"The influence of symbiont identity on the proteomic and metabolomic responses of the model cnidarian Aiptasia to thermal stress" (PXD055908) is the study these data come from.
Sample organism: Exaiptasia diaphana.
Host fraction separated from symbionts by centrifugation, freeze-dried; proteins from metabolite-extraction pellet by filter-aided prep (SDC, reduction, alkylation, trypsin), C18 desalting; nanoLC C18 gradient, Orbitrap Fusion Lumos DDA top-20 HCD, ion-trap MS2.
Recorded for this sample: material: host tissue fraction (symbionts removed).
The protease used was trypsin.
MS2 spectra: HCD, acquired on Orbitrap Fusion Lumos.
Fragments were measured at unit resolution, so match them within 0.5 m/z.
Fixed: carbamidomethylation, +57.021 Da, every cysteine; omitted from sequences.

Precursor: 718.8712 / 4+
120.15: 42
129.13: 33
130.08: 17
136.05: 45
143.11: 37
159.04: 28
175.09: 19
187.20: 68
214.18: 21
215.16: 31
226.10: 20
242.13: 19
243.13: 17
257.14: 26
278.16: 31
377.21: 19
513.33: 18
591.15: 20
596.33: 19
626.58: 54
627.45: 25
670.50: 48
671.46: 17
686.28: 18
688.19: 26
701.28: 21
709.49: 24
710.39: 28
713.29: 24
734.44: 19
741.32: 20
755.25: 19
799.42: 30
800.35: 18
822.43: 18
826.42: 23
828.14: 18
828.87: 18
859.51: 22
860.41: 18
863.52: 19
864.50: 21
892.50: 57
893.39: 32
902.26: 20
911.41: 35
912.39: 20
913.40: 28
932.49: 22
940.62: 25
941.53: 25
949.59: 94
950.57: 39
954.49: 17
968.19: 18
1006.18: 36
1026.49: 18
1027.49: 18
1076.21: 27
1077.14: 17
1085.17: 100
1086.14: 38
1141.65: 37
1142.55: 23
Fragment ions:
m/z 175.09: y1
m/z 242.13: y4++
m/z 596.33: y5
m/z 709.49: y6
m/z 670.50: y11++
m/z 799.42: y13++
m/z 892.50: y15++
m/z 949.59: y16++
m/z 1006.18: y17++
m/z 1085.17: y19++
m/z 1141.65: y20++
m/z 215.16: b2
m/z 591.15: b5
m/z 954.49: y8-NH3
m/z 940.62: y16-H2O++
m/z 1076.21: y19-H2O++
m/z 187.20: a2
m/z 136.05: imm(Y)
Top hit: TIYNVIGTINGEEEPDRYVLIGNHR
Confidence: 99%
Alternative assignments: none
Modified residues: none; Molecular formula: C126H198N36O41; Monoisotopic mass: 2871.4515 Da; Bonds covered: 12 of 24; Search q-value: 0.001